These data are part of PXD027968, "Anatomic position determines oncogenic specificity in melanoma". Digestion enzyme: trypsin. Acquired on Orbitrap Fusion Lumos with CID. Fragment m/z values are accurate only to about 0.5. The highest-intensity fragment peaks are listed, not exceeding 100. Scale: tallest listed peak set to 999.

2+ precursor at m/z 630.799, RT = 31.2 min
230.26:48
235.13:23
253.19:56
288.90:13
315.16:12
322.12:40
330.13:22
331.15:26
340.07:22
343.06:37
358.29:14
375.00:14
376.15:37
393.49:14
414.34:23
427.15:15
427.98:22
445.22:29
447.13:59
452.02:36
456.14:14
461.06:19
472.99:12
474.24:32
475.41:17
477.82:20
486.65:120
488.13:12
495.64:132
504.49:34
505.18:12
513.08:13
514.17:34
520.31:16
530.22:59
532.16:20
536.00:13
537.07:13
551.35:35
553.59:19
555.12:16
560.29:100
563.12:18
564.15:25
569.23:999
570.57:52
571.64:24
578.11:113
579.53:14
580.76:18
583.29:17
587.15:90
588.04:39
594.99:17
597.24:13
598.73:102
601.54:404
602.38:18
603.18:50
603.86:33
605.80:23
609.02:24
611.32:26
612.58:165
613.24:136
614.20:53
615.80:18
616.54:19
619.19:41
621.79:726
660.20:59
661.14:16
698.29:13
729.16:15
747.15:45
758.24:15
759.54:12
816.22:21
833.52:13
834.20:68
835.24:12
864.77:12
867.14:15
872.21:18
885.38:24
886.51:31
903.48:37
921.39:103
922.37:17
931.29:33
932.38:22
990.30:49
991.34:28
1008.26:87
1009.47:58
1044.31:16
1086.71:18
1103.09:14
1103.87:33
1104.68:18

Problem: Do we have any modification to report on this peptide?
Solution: Affirmative: a TMT 6/10/11-plex tag on the N-terminus.

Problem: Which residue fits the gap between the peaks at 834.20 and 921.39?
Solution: The difference is 87.19, which corresponds to serine (S), residue mass 87.03.

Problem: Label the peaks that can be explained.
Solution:
ion	m/z
y(3)	340.07
y(6)	601.54
b(2)	445.22
b(5)	660.20
b(6)	747.15
b(7)	834.20
b(8)	921.39
b(9)	1008.26
b(2)-NH3	427.98
b(9)-H2O	990.30
a(1)	330.13
prec-H2O²⁺	621.79
y(6) iso1	602.38
b(5) iso1	661.14
b(7) iso1	835.24
b(8) iso1	922.37

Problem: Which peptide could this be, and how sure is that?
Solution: (+229.16)-QSSGASSSSFS (confidence 99%)